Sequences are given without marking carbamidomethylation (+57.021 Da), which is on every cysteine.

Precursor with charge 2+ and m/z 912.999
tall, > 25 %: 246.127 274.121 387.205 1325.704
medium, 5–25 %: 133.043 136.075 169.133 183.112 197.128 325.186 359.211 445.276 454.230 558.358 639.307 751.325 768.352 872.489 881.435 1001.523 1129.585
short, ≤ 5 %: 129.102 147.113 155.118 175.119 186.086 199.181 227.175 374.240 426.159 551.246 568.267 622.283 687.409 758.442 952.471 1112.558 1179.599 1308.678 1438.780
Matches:
#1 CLLLPVQENAEIANIK 99%
Calculated monoisotopic mass: 1823.9815 Da | Bonds covered: 12 of 15 | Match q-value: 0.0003 | Order taken from the database: C1-L2, P5-V6, N14-I15
Labelled peaks:
129.102,y1-H2O+
133.043,a1+
147.113,y1+
169.133,int. PV-CO
186.086,int. NA
197.128,int. PV
199.181,int. LL-CO
227.175,int. LL
246.127,a2+
274.121,b2+
325.186,int. PVQ
359.211,a3+
374.240,y3+
387.205,b3+
445.276,y4+
454.230,int. PVQE
558.358,y5+
568.267,int. PVQEN
639.307,int. PVQENA
687.409,y6+
758.442,y7+
872.489,y8+
1001.523,y9+
1112.558,y10-NH3+
1129.585,y10+
1308.678,y12-NH3+
1325.704,y12+
1438.780,y13+

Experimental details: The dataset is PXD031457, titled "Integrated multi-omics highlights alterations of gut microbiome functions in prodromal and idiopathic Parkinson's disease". The sample: organism: human gut metagenome; material: feces. Peptides were generated by digestion with trypsin. Measurements were performed with Q Exactive HF as the instrument.